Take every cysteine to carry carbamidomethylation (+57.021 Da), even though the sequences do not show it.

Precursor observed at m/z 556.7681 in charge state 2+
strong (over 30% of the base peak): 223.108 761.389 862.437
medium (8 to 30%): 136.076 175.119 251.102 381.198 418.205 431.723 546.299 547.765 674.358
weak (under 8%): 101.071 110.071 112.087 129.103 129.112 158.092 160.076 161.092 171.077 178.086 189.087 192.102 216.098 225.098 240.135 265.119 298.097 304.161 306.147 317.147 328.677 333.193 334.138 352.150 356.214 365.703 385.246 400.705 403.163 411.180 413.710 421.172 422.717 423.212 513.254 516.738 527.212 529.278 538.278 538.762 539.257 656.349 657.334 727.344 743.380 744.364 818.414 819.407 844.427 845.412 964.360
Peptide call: SYTSQKNER
ID confidence: 0.99
Precursor error: -3.7 ppm | Explained intensity: 89% | Organism: Homo sapiens | Observed mass: 1111.522 Da
Labelled peaks:
mz,ion
101.07,Imm-Q
112.09,Imm-R-NH3
129.11,Imm-R
136.08,Imm-Y
158.09,y1-NH3
161.09,int. TS-CO
171.08,int. TS-H2O
175.12,y1
189.09,int. TS
216.10,int. SQ
223.11,a2
251.10,b2
265.12,int. YT
304.16,y2
317.15,int. TSQ
328.68,y5-H2O++
334.14,b3-H2O
352.15,b3
381.20,y6++
418.21,y3
421.17,b4-H2O
422.72,y7-H2O++
423.21,y7-NH3++
431.72,y7++
513.25,y8++
529.28,y4-NH3
546.30,y4
547.77,p-H2O++
656.35,y5-H2O
657.33,y5-NH3
674.36,y5
743.38,y6-H2O
744.36,y6-NH3
761.39,y6
844.43,y7-H2O
845.41,y7-NH3
862.44,y7

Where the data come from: The sample was obtained from Homo sapiens. Recorded for this sample: material: cell line; strain: PEO4. Peptides were generated by digestion with trypsin. MS2 fragmentation method: HCD.